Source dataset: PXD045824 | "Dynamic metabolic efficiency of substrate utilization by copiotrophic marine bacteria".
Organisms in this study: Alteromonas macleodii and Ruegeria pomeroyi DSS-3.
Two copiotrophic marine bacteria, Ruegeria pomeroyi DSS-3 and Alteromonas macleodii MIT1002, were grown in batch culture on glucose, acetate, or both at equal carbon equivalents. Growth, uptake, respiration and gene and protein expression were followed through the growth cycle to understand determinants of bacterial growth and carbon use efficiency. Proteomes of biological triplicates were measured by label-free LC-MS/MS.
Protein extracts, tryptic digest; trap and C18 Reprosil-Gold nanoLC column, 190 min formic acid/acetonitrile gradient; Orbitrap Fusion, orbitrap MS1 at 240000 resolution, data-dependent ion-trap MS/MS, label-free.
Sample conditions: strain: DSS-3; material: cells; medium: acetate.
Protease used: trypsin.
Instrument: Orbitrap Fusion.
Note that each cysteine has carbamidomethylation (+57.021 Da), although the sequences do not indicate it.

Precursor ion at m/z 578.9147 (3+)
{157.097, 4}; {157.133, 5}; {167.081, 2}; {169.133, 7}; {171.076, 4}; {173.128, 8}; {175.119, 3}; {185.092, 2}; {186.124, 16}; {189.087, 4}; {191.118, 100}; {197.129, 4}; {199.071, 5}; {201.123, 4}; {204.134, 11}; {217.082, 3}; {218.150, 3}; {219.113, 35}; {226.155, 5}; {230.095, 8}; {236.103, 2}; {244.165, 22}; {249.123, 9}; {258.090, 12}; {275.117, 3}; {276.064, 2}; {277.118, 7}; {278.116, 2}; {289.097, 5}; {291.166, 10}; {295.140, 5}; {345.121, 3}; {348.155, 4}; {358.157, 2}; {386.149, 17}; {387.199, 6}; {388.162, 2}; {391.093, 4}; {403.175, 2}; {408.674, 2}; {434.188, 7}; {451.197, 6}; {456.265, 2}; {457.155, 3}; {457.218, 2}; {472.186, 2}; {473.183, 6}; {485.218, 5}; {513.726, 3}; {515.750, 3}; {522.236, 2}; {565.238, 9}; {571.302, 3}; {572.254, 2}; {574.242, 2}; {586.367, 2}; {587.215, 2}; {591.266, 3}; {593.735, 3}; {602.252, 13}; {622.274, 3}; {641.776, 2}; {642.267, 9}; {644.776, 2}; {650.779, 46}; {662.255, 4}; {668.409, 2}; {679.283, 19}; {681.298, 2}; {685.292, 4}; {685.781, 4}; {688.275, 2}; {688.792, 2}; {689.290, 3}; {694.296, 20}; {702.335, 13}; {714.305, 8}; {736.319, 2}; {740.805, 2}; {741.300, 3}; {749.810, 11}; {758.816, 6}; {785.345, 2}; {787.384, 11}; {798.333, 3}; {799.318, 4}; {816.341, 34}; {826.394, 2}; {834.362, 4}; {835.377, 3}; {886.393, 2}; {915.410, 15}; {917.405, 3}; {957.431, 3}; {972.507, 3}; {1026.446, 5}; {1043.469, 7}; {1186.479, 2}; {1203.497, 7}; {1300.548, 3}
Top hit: AFESPCQVHNNCSGK
Confidence in the match: 99%
Lower-ranked matches: none
Molecular formula: C70H107N23O25S2 | Theoretical neutral mass: 1733.7250 Da | Explained intensity: 72% | Organism: Ruegeria pomeroyi | Neutral mass: 1733.722 Da | Order taken from the database: A1-F2, G14-K15
Marked peaks: 157.097 [int. SP-CO] | 167.081 [int. SP-H2O] | 185.092 [int. SP] | 186.124 [y2-H2O] | 189.087 [int. ES-CO] | 191.118 [a2] | 199.071 [int. ES-H2O] | 204.134 [y2] | 217.082 [int. ES] | 219.113 [b2] | 230.095 [int. PC-CO] | 249.123 [int. FE-CO] | 258.090 [int. PC] | 277.118 [int. FE] | 289.097 [int. CQ] | 291.166 [y3] | 345.121 [int. SPC] | 348.155 [b3] | 386.149 [int. PCQ] | 388.162 [int. CQV] | 408.674 [y7^2] | 451.197 [y4] | 473.183 [int. SPCQ] | 485.218 [int. PCQV] | 513.726 [y9-NH3^2] | 522.236 [y9^2] | 565.238 [y5] | 593.735 [y10-NH3^2] | 602.252 [y10^2] | 622.274 [int. PCQVH] | 641.776 [y11-H2O^2] | 642.267 [y11-NH3^2] | 650.779 [y11^2] | 662.255 [y6-NH3] | 679.283 [y6] | 685.292 [y12-H2O^2] | 685.781 [y12-NH3^2] | 694.296 [y12^2] | 736.319 [int. PCQVHN] | 749.810 [y13-H2O^2] | 758.816 [y13^2] | 798.333 [y7-H2O] | 799.318 [y7-NH3] | 816.341 [y7] | 915.410 [y8] | 1026.446 [y9-NH3] | 1043.469 [y9] | 1186.479 [y10-NH3] | 1203.497 [y10] | 1300.548 [y11]
Looks chimeric with: MDRNGKPVCDDSLPK/3 at m/z 577.94, with 244.165 [y2] | 403.175 [b3] | 574.242 [b5] | 702.335 [b6] | 834.362 [y7]